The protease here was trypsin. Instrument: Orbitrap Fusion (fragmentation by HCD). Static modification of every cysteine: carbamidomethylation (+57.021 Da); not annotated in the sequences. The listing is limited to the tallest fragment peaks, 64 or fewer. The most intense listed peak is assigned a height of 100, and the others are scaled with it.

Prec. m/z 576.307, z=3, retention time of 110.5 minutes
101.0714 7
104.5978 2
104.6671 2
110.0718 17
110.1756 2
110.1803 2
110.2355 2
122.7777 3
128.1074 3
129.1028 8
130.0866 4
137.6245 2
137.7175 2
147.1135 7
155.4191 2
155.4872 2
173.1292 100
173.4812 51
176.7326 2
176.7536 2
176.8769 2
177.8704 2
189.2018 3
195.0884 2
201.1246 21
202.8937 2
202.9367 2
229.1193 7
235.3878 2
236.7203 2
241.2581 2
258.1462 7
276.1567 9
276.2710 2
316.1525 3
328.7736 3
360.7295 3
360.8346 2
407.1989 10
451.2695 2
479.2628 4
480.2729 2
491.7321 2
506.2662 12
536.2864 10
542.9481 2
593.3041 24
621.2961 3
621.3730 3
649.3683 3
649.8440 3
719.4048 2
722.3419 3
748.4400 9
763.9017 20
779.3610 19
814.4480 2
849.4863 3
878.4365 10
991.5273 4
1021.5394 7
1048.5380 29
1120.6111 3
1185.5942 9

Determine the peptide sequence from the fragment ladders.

The precursor is at m/z 576.307, its charge is 3+, and its neutral mass is 1725.899 Da.

y ions, from the C-terminus, starting at water plus a proton (19.018):
y1 147.1135: +128.0957 = K
y2 276.1567: +129.0432 = E
y3 407.1989: +131.0422 = M
y4 506.2662: +99.0673 = V
y5 621.2961: +115.0299 = D
y6 722.3419: +101.0458 = T
y7 779.3610: +57.0191 = G
y8 878.4365: +99.0755 = V
y9 991.5273: +113.0908 = L/I
y10 1048.5380: +57.0107 = G
y11 1185.5942: +137.0562 = H
End of the y ladder to MH+: 541.31 = a stretch that the mass alone does not identify

b ions: N-terminus first, starting mass one proton (1.007):
b2 201.1246: +200.1173 = a gap that may be L/I + S, or T + V (this step gives no order)
b3 316.1525: +115.0279 = D
b? 849.4863: +533.3338 = a stretch that the mass alone does not identify

Joining the ladders at b 316.1525 and y 1185.5942: 226.17 = tentatively L/I + L/I

Partial sequence: [200.1173]D[226.17]HGLVGTDVMEK. L stands for leucine or isoleucine, which have the same mass.

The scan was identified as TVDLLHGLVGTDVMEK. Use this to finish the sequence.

The gap of 200.1173 is TV, calculated 200.116.
The gap of 226.17 is LL, calculated 226.168.
Whole peptide: calculated 1725.897 Da, measured 1725.899.

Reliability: 99%
Annotation:
- 147.1135: y1
- 276.1567: y2
- 407.1989: y3
- 506.2662: y4
- 621.2961: y5
- 722.3419: y6
- 779.3610: y7
- 878.4365: y8
- 991.5273: y9
- 1048.5380: y10
- 1185.5942: y11
- 593.3041: y11^2
- 649.8440: y12^2
- 763.9017: y14^2
- 201.1246: b2
- 316.1525: b3
- 849.4863: b8
- 129.1028: y1-H2O
- 130.0866: y1-NH3
- 258.1462: y2-H2O
- 173.1292: a2
- 195.0884: HG internal
- 229.1193: DL internal
- 479.2628: DLLH internal
- 110.0718: Imm-H